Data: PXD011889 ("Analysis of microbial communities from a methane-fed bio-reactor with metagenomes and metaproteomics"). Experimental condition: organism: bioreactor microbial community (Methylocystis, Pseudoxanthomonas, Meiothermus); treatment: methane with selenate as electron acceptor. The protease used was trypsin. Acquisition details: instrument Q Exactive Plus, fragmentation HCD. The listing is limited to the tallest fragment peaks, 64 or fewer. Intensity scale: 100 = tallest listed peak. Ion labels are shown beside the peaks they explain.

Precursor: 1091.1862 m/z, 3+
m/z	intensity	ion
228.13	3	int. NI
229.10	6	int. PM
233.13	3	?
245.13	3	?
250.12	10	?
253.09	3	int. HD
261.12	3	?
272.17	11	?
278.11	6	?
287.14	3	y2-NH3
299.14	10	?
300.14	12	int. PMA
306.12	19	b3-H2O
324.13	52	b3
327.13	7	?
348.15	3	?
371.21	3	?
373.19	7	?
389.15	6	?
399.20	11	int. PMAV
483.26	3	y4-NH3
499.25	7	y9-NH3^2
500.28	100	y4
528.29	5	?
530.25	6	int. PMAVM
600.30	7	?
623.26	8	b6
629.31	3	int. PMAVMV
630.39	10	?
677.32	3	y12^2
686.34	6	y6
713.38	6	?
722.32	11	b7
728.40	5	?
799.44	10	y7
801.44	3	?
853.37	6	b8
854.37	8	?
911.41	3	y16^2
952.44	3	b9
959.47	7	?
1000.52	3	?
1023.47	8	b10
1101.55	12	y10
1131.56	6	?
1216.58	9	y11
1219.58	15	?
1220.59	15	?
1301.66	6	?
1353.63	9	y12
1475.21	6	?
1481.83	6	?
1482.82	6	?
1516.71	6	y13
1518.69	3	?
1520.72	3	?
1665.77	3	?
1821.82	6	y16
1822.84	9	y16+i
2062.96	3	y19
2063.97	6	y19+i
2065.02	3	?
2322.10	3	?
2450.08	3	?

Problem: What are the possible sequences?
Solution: {"DAHPMAVMVASVGALSAFYHDSTNIADPVQ[+0.9840]R": "strong"}